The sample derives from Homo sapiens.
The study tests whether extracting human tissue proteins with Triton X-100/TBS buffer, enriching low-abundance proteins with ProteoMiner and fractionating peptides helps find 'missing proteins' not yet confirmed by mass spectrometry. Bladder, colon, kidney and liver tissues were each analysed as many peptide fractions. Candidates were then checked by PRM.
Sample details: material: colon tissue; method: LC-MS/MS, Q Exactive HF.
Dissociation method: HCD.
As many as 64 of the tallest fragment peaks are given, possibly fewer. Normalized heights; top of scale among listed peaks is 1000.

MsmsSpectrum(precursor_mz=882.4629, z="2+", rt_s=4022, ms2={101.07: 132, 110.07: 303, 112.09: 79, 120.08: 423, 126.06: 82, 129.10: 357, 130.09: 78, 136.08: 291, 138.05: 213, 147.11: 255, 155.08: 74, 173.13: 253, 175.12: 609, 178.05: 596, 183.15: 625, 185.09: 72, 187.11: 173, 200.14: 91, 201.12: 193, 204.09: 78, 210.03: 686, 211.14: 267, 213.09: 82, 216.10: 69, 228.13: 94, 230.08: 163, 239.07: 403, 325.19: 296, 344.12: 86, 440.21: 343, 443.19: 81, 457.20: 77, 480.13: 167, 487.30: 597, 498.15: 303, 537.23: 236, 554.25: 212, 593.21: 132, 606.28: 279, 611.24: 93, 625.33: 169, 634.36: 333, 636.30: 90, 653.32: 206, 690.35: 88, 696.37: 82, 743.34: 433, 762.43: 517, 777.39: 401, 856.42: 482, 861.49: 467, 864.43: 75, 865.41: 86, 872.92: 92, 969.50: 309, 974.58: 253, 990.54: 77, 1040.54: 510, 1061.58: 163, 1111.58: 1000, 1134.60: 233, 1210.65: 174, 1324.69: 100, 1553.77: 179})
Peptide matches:
1. PLNDNVAALLHQSTDR (confidence 0.90)
Mods: none | Precursor mass error: +8.5 ppm | Cleavages seen: 11 of 15 | From protein: Myosin-14 (MYH14, Q7Z406) | Measured neutral mass: 1762.911 Da
Ion assignments:
1111.58  y10
183.15  a2
175.12  y1
1040.54  y9
856.42  y7
743.34  y6
777.39  y14++
440.21  b4
969.50  y8
110.07  immonium H
325.19  b3
606.28  y5
211.14  b2
537.23  b5-NH3
554.25  b5
653.32  b6
1553.77  y14
1210.65  y11
625.33  a6
230.08  int ND
101.07  immonium Q
1324.69  y12
228.13  int LN
200.14  int LN-CO
636.30  b6-NH3
344.12  int NDN
112.09  immonium R-NH3
457.20  int LNDN
216.10  int QS